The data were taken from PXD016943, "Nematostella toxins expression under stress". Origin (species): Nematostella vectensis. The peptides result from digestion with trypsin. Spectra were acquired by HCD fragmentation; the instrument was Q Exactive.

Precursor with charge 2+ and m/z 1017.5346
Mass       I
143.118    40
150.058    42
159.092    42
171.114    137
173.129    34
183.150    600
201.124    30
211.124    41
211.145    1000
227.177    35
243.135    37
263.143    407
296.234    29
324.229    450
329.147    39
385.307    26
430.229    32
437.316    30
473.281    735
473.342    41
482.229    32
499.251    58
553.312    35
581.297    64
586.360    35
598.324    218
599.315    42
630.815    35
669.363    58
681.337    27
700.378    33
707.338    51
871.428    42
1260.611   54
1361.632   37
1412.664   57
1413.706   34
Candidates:
1. AVVDNVADSFLETSLPLLM | 0.99
Chemical formula: C91H148N20O30S
Monoisotopic mass: 2033.0391 Da
Share of listed intensity explained: 89%
Backbone bonds with an ion: 11 of 18
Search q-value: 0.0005
From protein: Catenin alpha (NEMVEDRAFT_v1g82641, A7RIF5)
Protein positions: 371-389
Protein's organism: Nematostella vectensis
Termini: one end was not made by the enzyme
Order taken from the database: A1-V2, V3-N5, D8-S9, F10-E12, P16-L17
Peak assignments:
y1: 150.06
y2: 263.14
y4: 473.28
y5: 586.36
b2: 171.11
b5: 499.25
b6: 598.32
b7: 669.36
b9: 871.43
b12: 1260.61
b13: 1361.63
b5-NH3: 482.23
b6-NH3: 581.30
a2: 143.12
SL-CO internal: 173.13
LP-CO internal: 183.15
SL internal: 201.12
LP internal: 211.15
LL internal: 227.18
LE internal: 243.14
LPL internal: 324.23
VDN internal: 329.15
LPLL internal: 437.32